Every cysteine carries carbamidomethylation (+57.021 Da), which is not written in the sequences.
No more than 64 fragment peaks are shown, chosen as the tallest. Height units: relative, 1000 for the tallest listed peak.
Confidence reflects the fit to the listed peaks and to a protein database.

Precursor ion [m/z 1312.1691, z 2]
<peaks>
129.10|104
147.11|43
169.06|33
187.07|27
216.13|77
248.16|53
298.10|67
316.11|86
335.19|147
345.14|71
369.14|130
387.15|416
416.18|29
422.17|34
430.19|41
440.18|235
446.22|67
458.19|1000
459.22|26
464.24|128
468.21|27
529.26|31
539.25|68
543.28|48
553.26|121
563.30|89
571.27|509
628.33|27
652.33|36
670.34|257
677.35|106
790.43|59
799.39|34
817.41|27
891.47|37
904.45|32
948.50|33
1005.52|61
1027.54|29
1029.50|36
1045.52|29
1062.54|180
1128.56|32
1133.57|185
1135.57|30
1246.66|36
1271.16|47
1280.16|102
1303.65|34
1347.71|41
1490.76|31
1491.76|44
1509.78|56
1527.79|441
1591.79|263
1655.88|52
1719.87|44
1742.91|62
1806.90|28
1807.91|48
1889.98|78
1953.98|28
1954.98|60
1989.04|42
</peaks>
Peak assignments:
147.11 → y1 +K
248.16 → y2 +T
335.19 → y3 +S
464.24 → y4 +E
563.30 → y5 +V
677.35 → y6 +N
790.43 → y7 +L
891.47 → y8 +T
948.50 → y9 +G
1005.52 → y10 +G
1062.54 → y11 +G
129.10 → y1-H2O
446.22 → y4-H2O
1045.52 → y11-NH3
1303.65 → prec-NH3^2
Candidate peptides:
- GTNTAIGFQKPMTITGGGTLNVESTK [90%]
Chemical formula: C112H187N31O39S
Monoisotopic mass: 2622.3323 Da
Precursor error: -3.3 ppm
Intensity explained: 18%
Precursor neutral mass: 2622.324 Da
Stretches of unproven order: G1-T15

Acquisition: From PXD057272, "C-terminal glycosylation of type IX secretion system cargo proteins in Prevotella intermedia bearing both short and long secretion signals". The material is from Prevotella intermedia ATCC 25611 = DSM 20706. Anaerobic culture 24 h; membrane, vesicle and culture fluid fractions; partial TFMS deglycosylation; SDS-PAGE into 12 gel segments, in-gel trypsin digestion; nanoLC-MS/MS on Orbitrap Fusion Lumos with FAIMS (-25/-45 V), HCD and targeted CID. Sample details: strain: ATCC 25611; medium: brain-heart infusion and tryptic soy broth with hemin, vitamin K and cysteine; time: 24 h growth. Enzyme: trypsin. Acquired on Orbitrap Fusion Lumos.